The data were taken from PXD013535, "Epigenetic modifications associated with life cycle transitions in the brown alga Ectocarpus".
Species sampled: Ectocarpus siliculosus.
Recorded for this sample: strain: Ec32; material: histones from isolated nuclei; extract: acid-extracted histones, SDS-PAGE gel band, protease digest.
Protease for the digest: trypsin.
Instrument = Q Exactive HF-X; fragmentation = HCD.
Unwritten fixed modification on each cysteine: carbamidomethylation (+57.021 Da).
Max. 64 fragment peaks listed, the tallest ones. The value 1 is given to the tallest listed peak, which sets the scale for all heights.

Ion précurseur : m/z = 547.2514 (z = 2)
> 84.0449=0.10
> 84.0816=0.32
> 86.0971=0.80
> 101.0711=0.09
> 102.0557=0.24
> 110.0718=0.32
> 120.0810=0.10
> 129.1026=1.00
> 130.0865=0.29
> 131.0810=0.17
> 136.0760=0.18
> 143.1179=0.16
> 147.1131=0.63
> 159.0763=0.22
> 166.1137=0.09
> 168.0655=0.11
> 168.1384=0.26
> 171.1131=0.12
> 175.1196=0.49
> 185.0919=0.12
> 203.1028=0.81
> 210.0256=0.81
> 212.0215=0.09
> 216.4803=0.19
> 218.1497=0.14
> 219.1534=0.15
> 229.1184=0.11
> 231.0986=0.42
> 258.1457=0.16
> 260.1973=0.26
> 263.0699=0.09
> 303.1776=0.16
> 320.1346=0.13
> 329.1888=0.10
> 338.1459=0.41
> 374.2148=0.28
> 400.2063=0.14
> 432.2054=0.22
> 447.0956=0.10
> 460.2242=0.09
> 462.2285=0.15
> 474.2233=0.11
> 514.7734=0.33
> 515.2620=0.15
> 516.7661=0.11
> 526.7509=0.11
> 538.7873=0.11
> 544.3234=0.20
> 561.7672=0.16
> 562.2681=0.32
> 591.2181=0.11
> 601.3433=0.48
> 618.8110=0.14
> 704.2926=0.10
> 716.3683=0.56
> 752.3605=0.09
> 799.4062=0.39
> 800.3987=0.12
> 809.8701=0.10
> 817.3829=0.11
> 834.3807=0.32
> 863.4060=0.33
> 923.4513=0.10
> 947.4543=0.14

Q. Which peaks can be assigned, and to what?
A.
175.1196: y1
303.1776: y2
374.2148: y3
544.3234: y5
601.3433: y6
716.3683: y7
863.4060: y8
432.2054: y8^2
231.0986: b2
799.4062: y8-CH4SO
400.2063: y8-CH4SO^2
203.1028: a2
84.0449: E-H2O immonium
86.0971: L/I immonium
101.0711: Q immonium
102.0557: E immonium

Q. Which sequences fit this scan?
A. TEM(+15.99)DGGLAQR
Estimated confidence: firm

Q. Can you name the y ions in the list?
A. y1, y2, y3, y5, y6, y7 and y8.

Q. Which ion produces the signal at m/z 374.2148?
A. m/z 374.2148 is identified as y3, representing the last 3 residues (AQR), charge 1+.